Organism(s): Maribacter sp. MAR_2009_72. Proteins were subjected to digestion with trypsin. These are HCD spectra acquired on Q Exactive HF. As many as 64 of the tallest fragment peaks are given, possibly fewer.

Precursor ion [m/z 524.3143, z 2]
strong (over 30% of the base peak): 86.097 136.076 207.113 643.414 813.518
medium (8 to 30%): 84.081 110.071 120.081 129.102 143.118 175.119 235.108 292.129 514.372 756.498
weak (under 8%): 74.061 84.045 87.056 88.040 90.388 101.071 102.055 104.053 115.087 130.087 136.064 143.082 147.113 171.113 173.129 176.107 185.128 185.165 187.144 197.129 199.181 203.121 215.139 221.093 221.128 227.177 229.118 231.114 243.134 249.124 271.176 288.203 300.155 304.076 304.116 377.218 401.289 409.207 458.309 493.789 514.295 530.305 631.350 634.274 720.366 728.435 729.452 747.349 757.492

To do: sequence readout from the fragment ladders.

With m/z 524.3143 and charge 2+, the precursor has a neutral mass of 1046.614 Da.

y ions read from the C-terminal end; the starting point is water plus a proton (19.018):
y1 175.119: +156.101 = R
y2 288.203: +113.084 = L/I
y3 401.289: +113.086 = L/I
y4 514.372: +113.083 = L/I
y5 643.414: +129.042 = E
y6 756.498: +113.084 = L/I
y7 813.518: +57.020 = G
Final y -> MH+: 234.10 = a gap that could be A + Y, or F + S, or H + P

Stepping through the b ions from the N-terminus, beginning from a proton (1.007):
b2 235.108: +234.101 = a gap that could be A + Y, or F + S, or H + P
b3 292.129: +57.021 = G

What the steps support is (234.101 Da)GLELLLR; they leave the rest open. Each L may be isoleucine.

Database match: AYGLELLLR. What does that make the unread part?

234.101: AY, 234.100 by calculation
The whole peptide comes to 1046.612 Da, against 1046.614 measured.

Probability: 0.99
Ion assignments:
84.05,E-H2O immonium
86.10,L/I immonium
102.06,E immonium
136.08,Y immonium
143.12,internal-GL-CO
171.11,internal-GL
175.12,y1+
199.18,internal-LL-CO
207.11,a2+
215.14,internal-LE-CO
221.09,internal-YG
227.18,internal-LL
235.11,b2+
243.13,internal-LE
271.18,y2-NH3+
288.20,y2+
292.13,b3+
300.16,internal-GLE
401.29,y3+
514.37,y4+
643.41,y5+
756.50,y6+
813.52,y7+